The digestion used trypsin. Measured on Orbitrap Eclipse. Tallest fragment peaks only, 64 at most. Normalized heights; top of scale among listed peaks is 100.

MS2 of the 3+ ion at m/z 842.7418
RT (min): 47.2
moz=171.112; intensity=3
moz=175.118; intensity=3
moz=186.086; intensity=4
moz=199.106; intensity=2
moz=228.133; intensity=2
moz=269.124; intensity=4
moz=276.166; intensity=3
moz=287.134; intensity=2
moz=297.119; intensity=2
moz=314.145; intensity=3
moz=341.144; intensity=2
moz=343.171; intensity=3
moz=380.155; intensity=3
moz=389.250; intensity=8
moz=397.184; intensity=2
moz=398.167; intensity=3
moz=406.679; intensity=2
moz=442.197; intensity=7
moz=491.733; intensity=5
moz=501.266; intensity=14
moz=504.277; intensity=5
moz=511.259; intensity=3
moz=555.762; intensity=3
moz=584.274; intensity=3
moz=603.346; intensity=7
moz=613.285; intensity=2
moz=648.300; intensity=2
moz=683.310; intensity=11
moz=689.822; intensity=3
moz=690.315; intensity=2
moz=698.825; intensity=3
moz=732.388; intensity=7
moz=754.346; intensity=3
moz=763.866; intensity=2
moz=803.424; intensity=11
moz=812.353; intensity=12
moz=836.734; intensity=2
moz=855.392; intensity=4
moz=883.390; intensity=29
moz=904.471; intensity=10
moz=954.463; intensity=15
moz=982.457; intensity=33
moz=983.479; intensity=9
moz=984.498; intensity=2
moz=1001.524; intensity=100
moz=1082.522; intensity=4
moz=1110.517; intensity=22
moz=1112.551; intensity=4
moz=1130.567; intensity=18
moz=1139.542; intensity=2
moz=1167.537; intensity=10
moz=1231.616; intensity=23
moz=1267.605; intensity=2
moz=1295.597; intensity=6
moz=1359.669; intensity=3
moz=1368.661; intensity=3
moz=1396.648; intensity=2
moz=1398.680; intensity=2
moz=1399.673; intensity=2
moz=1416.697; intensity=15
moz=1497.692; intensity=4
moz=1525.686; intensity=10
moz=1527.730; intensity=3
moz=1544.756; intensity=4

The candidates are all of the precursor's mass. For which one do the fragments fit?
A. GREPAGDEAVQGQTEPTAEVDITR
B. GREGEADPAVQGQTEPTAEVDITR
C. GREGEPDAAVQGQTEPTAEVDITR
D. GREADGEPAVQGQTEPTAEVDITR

A, namely GREPAGDEAVQGQTEPTAEVDITR. The b and y ion matches total 33 for A, 31 for B, 31 for C and 31 for D.

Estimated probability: 0.99
Peak labels: y9 1001.52 | b10 982.46 | b9 883.39 | y11 1231.62 | b11 1110.52 | y10 1130.57 | y13 1416.70 | a10 954.46 | y9++ 501.27 | b8 812.35 | b7 683.31 | y7 803.42 | b15 1525.69 | y8 904.47 | b12 1167.54 | y3 389.25 | y6 732.39 | y5 603.35 | b9++ 442.20 | b13 1295.60 | b10++ 491.73 | y4 504.28 | a11 1082.52 | y10-H2O 1112.55 | internal QG 186.09 | a9 855.39 | a15 1497.69 | internal GQT-H2O 269.12 | y14 1544.76 | internal QGQ 314.15 | b8-NH3++ 398.17 | b5 511.26 | b14++ 698.83 | y2 276.17 | y12 1359.67 | b3 343.17 | b12++ 584.27 | b11++ 555.76 | y1 175.12 | internal AV 171.11 | b15-H2O++ 754.35 | b14-H2O++ 689.82 | y14-NH3 1527.73 | b14 1396.65 | y13-NH3 1399.67 | internal PAGD 341.14 | internal PTAEVD 613.29 | internal VQ 228.13 | b14-NH3++ 690.32 | internal PT 199.11 | internal GQT 287.13 | b8++ 406.68 | a13 1267.61 | y13-H2O 1398.68 | y9-NH3 984.50 | a12 1139.54 | p-H2O+++ 836.73 | b13++ 648.30